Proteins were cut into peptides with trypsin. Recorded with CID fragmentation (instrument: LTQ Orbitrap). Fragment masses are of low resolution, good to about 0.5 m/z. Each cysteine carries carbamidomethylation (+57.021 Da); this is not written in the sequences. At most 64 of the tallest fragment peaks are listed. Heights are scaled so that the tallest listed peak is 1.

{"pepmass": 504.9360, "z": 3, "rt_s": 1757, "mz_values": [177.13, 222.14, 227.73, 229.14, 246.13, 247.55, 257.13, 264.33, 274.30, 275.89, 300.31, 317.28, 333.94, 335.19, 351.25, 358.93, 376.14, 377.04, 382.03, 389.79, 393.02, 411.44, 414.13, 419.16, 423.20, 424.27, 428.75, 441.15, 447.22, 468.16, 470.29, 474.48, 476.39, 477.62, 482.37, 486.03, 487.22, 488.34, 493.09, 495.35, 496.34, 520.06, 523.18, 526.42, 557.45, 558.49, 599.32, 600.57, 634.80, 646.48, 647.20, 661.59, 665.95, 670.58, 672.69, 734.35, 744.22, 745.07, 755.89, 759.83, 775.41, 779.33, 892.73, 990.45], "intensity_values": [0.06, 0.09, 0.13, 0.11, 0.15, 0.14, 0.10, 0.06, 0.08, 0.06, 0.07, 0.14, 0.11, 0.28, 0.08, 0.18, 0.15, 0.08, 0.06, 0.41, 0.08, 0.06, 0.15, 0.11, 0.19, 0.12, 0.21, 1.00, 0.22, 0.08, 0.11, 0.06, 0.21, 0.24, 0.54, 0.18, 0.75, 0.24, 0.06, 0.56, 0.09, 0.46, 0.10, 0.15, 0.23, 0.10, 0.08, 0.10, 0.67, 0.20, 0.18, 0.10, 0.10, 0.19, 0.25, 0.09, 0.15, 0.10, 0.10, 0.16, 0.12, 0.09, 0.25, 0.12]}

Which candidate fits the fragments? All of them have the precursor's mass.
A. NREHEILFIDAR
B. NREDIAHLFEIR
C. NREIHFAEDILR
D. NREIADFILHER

NREHEILFIDAR, labeled A. b and y ions with a match: 14 for A, 2 for B, 3 for C and 4 for D.

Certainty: confident, 99%
Interpreted peaks:
634.80  b10^2
520.06  b8^2
557.45  y9^2
447.22  b7^2 or b11^3
246.13  y2
229.14  y2-NH3
333.94  b5^2
779.33  b6
734.35  y6
474.48  y4